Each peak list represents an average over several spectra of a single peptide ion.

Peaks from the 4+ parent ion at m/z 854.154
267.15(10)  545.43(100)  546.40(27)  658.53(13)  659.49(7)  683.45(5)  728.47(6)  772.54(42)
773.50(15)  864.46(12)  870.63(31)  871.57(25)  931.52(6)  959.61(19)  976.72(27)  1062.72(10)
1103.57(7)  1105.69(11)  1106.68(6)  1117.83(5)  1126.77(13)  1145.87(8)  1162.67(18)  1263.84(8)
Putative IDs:
1) HEDGNFYPGTGAAHEVGVLDGQGFSVNIPWSR (90%)
PTMs: none
Intensity explained: 83%
Backbone bonds with an ion: 10 of 31
Residues whose order the peaks leave open: H1-E2, D3-G17, V18-L19, D20-G21, F24-S25, P29-R32
Fragment ions: 545.43 [y4], 658.53 [y5], 772.54 [y6], 871.57 [y7], 1105.69 [y9], 1162.67 [y10], 267.15 [b2], 870.63 [b17²⁺], 976.72 [b19²⁺], 1062.72 [b21²⁺], 1126.77 [b22²⁺], 683.45 [b6-NH3], 1117.83 [b22-H2O²⁺], 546.40 [y4 M+1], 773.50 [y6 M+1], 1106.68 [y9 M+1]

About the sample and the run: Material from Zea mays was analysed. Tandem mass spectra were obtained by HCD. Fragments were measured at unit resolution, so match them within 0.5 m/z.